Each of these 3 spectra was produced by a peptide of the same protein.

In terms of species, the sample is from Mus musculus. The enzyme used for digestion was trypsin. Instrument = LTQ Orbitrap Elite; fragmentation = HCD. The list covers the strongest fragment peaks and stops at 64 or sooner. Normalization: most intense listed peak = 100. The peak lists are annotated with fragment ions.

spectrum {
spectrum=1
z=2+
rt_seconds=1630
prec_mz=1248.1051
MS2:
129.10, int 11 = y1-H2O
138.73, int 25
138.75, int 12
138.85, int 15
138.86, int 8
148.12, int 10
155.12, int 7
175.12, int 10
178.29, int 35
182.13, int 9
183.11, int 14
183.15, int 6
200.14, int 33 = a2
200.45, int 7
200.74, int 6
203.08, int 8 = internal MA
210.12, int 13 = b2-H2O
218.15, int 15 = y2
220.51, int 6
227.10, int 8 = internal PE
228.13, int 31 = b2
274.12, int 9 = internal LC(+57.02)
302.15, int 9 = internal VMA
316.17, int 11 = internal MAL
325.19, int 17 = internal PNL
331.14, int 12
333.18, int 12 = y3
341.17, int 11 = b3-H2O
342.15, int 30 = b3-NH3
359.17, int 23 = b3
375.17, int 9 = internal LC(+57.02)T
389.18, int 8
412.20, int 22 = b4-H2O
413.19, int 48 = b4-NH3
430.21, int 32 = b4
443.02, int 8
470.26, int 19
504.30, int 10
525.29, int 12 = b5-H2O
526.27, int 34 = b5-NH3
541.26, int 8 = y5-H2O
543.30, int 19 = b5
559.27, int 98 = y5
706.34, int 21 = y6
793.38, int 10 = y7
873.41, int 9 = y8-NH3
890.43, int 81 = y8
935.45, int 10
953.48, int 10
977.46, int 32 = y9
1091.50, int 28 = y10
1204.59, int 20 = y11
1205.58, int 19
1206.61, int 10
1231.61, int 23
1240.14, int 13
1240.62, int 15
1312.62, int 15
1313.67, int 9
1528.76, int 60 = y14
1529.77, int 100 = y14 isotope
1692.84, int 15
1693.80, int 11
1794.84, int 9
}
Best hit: QVMALC(+57.02)TYPNLLNSPSFPEDAK, 99%

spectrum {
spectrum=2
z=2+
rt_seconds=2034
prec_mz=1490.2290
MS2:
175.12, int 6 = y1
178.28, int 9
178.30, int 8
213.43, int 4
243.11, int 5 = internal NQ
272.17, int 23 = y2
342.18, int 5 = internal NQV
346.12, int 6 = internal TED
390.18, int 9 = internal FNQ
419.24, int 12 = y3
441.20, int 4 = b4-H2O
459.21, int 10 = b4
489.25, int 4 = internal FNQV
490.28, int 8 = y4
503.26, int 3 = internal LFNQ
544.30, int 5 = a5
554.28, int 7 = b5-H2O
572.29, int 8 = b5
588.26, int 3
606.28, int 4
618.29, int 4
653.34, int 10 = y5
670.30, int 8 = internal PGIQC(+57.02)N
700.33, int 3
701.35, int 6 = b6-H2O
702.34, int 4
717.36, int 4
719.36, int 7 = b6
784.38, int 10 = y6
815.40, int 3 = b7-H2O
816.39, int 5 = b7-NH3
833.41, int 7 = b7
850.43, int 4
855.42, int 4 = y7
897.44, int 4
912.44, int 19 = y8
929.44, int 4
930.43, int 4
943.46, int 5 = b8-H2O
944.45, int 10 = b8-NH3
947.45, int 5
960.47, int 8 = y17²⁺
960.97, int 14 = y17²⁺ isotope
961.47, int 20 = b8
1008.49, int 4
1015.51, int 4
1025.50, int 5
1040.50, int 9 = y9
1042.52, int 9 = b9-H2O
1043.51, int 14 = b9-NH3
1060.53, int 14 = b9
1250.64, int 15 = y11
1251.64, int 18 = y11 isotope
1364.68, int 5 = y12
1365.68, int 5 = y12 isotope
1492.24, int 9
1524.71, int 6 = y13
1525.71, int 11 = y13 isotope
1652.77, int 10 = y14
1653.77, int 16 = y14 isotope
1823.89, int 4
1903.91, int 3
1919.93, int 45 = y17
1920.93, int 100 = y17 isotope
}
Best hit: LTEDLFNQVPGIQC(+57.02)NPLQGAMYAFPR, 99%

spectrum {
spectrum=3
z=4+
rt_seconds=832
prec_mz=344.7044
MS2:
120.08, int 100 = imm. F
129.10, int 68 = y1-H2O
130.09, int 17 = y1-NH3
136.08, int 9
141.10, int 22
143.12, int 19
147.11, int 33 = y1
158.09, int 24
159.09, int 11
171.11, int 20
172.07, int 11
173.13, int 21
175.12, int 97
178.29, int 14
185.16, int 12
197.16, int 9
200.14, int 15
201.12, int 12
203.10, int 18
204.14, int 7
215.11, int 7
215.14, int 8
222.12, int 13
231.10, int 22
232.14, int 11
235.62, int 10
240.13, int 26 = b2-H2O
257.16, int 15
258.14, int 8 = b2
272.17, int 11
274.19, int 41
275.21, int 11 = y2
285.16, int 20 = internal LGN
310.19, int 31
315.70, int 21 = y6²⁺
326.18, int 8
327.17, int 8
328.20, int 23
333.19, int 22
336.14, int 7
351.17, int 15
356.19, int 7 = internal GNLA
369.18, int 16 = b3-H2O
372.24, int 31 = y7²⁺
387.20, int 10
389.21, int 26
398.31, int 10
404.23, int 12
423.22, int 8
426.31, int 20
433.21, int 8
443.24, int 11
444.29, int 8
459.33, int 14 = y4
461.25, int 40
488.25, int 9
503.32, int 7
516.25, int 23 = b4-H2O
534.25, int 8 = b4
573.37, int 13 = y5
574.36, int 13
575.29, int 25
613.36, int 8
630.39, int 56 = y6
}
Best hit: EKEFVLGNLAKK, 99%

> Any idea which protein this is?
Alanine aminotransferase 2 (Gpt2, Q8BGT5).

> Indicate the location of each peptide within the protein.
QVMALCTYPNLLNSPSFPEDAK (111-132), EKEFVLGNLAKK (404-415), LTEDLFNQVPGIQCNPLQGAMYAFPR (418-443).

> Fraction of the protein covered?
Sequence coverage: 60/522 residues, 11%.